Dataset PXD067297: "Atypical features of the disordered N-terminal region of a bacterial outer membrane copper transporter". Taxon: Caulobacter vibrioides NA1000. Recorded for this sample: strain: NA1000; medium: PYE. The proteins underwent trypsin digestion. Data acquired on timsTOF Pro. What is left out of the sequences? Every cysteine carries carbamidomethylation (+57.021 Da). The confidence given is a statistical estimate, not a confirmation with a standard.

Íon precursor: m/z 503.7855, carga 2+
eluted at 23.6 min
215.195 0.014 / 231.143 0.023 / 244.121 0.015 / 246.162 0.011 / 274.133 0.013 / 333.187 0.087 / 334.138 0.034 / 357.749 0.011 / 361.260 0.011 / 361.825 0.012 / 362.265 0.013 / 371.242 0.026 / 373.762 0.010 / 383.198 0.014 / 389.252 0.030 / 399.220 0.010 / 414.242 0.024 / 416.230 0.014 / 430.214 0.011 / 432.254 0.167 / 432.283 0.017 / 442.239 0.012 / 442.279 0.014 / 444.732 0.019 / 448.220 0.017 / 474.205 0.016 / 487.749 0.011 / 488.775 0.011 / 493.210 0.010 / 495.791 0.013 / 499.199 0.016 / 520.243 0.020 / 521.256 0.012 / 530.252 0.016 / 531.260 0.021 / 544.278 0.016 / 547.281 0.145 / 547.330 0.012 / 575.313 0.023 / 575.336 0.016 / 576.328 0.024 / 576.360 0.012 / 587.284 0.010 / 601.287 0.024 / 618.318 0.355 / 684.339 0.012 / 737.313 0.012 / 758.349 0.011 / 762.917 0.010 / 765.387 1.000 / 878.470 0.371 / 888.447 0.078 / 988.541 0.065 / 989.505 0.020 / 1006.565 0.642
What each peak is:
y3 333.187
y4 432.254
y5 547.281
y6 618.318
y7 765.387
y7^2+ 383.198
y8 878.470
b3 389.252
b5 575.313
y4-H2O 414.242
y5-NH3 530.252
y6-NH3 601.287
b3-H2O 371.242
b4-H2O 442.279
a3 361.260
parent 1006.565
int FAD 334.138
Candidate: KLFADVSAR (confidence 0.99)
Modified residues: none; Theoretical neutral mass: 1005.5607 Da; Intensity explained: 82%; Bonds covered: 6 of 8; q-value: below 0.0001; Precursor neutral mass: 1005.556 Da